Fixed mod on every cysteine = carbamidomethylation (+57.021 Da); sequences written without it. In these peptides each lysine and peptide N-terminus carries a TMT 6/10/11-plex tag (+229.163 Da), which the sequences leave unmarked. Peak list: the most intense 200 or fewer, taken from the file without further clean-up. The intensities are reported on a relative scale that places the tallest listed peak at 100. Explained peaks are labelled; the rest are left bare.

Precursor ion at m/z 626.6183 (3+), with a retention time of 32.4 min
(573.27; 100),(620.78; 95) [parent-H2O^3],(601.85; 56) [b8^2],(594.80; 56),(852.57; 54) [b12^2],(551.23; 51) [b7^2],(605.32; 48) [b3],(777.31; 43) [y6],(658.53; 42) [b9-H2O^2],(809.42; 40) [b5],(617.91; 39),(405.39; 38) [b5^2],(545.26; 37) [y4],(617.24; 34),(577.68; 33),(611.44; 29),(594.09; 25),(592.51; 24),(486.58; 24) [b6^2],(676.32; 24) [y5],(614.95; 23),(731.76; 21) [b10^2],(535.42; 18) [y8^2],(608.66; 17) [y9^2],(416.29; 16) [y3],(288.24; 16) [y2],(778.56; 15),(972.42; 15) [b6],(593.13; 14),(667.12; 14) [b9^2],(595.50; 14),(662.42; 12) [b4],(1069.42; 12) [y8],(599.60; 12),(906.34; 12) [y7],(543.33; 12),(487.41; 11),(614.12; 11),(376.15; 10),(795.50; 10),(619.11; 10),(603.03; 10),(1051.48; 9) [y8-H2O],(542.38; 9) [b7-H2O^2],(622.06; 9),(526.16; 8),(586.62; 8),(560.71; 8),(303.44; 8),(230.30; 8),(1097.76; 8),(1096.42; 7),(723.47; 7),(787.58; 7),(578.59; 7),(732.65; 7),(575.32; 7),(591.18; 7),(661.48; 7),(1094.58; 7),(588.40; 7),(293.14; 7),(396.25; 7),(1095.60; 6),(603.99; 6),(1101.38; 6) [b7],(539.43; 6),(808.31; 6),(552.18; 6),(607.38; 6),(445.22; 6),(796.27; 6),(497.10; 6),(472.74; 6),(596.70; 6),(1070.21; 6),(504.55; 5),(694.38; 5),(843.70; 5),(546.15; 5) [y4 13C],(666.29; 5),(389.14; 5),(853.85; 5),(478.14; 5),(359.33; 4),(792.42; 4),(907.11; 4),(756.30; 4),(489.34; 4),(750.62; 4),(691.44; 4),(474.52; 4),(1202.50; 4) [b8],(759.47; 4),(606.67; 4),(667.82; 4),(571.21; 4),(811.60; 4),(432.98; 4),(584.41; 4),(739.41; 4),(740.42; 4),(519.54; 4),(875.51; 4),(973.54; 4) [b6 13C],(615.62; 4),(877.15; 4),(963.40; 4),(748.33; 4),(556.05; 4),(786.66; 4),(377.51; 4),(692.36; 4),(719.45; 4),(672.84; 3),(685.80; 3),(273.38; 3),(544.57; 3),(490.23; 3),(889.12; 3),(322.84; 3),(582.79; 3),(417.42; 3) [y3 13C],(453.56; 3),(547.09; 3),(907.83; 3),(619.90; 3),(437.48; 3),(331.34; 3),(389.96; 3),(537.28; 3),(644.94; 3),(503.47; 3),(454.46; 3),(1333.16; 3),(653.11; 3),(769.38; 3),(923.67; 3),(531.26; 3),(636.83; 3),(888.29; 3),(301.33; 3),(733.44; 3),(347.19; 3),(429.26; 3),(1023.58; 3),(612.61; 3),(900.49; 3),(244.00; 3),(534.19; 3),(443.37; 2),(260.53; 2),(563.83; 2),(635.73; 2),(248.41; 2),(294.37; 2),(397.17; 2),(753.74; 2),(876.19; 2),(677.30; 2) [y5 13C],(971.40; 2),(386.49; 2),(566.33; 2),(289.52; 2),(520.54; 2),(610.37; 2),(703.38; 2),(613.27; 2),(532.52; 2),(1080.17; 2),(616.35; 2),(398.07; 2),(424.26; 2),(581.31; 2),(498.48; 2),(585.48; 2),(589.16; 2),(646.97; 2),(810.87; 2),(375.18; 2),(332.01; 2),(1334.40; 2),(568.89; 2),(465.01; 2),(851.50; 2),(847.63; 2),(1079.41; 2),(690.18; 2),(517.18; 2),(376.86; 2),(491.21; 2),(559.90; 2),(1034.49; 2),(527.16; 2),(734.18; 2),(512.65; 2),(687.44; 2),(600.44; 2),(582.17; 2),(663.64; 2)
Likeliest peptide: SCQGM[+15.9949]YETMEQLR [high]
Monoisotopic mass: 1876.8320 Da | Precursor mass error: +0.5 ppm | Explained intensity: 41% | Bonds covered: 10 of 12 | Measured neutral mass: 1876.833 Da | Residues the ladder does not order: S1-Q3

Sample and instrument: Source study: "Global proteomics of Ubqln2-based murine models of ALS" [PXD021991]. The study covers Homo sapiens and Mus musculus. Sample details: material: hippocampus; tmt channels: Ubqln2 knockout and wild type littermates mixed; method: TMT10-plex SPS-MS3, Orbitrap Fusion; fraction: 1. Protein cleavage by trypsin. Ions fragmented via CID. Fragments were measured at unit resolution, so match them within 0.5 m/z.